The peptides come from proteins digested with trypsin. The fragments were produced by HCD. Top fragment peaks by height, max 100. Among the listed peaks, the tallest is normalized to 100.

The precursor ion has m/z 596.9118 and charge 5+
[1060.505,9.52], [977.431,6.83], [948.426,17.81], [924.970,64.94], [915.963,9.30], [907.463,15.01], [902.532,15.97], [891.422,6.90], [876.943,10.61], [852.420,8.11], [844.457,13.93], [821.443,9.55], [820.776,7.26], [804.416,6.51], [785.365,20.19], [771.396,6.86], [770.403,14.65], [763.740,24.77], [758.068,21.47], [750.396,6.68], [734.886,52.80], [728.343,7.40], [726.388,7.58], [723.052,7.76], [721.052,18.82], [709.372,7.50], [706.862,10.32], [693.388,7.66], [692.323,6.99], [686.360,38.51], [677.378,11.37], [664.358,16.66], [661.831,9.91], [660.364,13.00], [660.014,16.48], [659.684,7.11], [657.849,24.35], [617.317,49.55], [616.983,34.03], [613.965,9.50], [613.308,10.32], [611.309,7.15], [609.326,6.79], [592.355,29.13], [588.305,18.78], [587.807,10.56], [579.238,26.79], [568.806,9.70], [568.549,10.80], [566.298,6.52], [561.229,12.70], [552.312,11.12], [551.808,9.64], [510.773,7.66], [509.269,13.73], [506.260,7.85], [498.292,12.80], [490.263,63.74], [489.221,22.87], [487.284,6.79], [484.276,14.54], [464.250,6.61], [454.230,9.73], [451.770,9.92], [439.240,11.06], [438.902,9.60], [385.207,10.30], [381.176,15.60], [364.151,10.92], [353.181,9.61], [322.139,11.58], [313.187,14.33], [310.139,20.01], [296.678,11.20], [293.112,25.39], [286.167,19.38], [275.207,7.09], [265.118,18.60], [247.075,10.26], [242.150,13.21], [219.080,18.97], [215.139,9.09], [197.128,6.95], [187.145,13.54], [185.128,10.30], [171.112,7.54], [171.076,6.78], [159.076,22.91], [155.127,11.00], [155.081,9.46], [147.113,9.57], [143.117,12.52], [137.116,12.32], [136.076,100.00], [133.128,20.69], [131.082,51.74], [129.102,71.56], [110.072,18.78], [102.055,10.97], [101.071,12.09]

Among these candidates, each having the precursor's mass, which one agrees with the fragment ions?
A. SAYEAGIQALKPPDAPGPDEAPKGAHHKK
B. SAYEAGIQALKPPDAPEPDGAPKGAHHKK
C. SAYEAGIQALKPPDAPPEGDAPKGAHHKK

It's A: SAYEAGIQALKPPDAPGPDEAPKGAHHKK. b and y ions that find a matching peak: 24 for A, 20 for B and 20 for C.

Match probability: 99%
Fragment ions:
101.07 imm. Q
102.06 imm. E
110.07 imm. H
129.10 y1-18
131.08 a2
136.08 imm. Y
143.12 internal GI-28
147.11 y1
155.08 internal PG
159.08 b2
171.11 internal GI
185.13 internal AL
242.15 internal IQ
265.12 internal YE-28
275.21 y2
293.11 internal YE
310.14 internal PPD
313.19 internal IQA
322.14 b3
364.15 internal AYE
381.18 internal PPDA
438.90 y12^3
439.24 y12^3 M+1
451.77 y8^2
487.28 y9^2
490.26 y14^3
551.81 y10^2
552.31 y10^2 M+1
561.23 b6-18
579.24 b6
609.33 y11^2
616.98 y18^3
617.32 y18^3 M+1
657.85 y12^2
659.68 y19^3
660.01 y19^3 M+1
660.36 y6-17
677.38 y6
686.36 y13^2
692.32 b7
721.05 y21^3
734.89 y14^2
763.74 y22^3
770.40 y15^2
891.42 b9
902.53 y8
915.96 y18-18^2
924.97 y18^2